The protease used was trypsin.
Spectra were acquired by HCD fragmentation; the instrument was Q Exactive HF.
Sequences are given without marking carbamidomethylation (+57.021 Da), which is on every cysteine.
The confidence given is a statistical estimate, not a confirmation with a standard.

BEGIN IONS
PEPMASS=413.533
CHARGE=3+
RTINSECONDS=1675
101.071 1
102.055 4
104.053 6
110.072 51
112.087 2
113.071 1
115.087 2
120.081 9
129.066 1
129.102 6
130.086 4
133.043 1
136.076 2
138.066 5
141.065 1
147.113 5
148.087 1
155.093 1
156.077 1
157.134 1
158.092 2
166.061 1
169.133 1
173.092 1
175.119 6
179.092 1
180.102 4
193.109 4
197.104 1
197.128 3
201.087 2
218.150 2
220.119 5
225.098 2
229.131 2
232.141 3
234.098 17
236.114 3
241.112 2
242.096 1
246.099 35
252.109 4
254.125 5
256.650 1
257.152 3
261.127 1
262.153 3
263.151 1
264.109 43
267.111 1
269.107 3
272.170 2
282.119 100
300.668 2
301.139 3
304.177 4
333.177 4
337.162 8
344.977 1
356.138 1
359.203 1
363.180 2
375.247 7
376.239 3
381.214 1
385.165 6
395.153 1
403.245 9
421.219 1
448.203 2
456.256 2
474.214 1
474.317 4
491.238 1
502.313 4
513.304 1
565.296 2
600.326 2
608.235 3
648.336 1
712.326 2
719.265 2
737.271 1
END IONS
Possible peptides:
  RFVVECDGEK | very likely
Elemental formula: C52H83N15O18S
Calculated monoisotopic mass: 1237.5761 Da
Intensity explained: 15%
Backbone bonds with an ion: 7 of 9
Neutral mass: 1237.577 Da
Fragment annotation: b3 at 403.245 | immonium F at 120.081 | a3 at 375.247 | y1-H2O at 129.102 | y1 at 147.113 | immonium E at 102.055 | y3 at 333.177 | b4 at 502.313 | b2 at 304.177 | a4 at 474.317 | y1-NH3 at 130.086 | y5 at 608.235 | y4 at 448.203 | immonium R-NH3 at 112.087 | y6-H2O at 719.265 | y6 at 737.271 | immonium C(cam) at 133.043